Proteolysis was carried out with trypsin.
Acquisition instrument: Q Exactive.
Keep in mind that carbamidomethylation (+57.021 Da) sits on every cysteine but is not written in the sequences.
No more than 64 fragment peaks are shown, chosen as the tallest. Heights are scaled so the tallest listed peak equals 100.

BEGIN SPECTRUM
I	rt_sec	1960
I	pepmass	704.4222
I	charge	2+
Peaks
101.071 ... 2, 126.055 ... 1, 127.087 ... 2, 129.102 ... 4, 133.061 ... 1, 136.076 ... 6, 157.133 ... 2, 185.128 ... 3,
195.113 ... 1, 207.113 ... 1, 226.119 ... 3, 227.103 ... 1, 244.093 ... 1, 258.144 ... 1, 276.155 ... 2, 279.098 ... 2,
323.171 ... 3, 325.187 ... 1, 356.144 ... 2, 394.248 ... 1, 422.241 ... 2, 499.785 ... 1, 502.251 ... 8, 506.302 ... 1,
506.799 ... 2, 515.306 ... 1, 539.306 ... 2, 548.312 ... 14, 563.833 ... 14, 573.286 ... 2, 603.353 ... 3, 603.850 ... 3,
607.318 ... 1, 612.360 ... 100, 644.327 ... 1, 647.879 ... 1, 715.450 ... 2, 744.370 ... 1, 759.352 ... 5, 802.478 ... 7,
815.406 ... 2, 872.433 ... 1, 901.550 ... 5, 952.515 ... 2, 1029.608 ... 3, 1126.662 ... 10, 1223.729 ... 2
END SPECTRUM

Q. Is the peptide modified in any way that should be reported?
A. No reportable modification.

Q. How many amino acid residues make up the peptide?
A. Number of residues: 13.

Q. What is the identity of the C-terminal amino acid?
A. Residue: lysine (K).

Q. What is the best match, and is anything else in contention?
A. LAPPQVSAEVLRK
Est. probability: 0.99

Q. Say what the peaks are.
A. 612.36 is y(11)^2, 563.83 is y(10)^2, 1126.66 is y(10), 802.48 is y(7), 901.55 is y(8), 129.10 is y(1)-H2O, 226.12 is int PQ, 603.85 is y(11)-NH3^2, 603.35 is y(11)-H2O^2, 185.13 is b(2), 323.17 is int PPQ, 1029.61 is y(9), 157.13 is a(2), 506.80 is y(9)-NH3^2, 101.07 is Q immonium, 422.24 is int PPQV, 715.45 is y(6), 647.88 is y(12)^2, 258.14 is int VSA, 515.31 is y(9)^2, 506.30 is y(9)-H2O^2, 195.11 is int PP, 325.19 is int PQV

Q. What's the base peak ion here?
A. That peak, m/z 612.360, is y(11)^2: the last 11 residues (PPQVSAEVLRK), charge 2+.

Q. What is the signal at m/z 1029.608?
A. The peak at m/z 1029.608 comes from y(9), that is, the last 9 residues (QVSAEVLRK), charge 1+.